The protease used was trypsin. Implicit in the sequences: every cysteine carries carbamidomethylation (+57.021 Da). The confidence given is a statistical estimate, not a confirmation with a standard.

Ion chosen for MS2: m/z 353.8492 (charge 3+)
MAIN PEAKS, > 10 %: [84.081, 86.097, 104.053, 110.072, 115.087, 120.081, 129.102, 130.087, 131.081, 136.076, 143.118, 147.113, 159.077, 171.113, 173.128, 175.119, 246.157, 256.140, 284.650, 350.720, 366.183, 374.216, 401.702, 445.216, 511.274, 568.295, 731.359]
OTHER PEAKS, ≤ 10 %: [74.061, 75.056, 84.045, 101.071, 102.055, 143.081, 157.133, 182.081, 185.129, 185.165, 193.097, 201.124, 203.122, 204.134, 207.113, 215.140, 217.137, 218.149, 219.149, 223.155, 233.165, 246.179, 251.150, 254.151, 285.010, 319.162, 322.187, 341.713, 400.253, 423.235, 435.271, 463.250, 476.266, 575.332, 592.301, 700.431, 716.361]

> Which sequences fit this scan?
1. GISAYGHQAR: 99%

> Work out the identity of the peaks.
- imm. L/I, 86.097
- a2, 143.118
- imm. Y, 136.076
- y5, 568.295
- imm. H, 110.072
- int(SA-CO), 131.081
- y6²⁺, 366.183
- y4²⁺, 256.140
- y1, 175.119
- y6, 731.359
- y8²⁺, 445.216
- y5²⁺, 284.650
- b2, 171.113
- int(SA), 159.077
- int(IS-CO), 173.128
- y3, 374.216
- y7²⁺, 401.702
- y4, 511.274
- y2, 246.157
- imm. Q-NH3, 84.045
- imm. Q, 101.071
- int(IS), 201.124

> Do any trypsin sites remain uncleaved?
Missed sites: 0.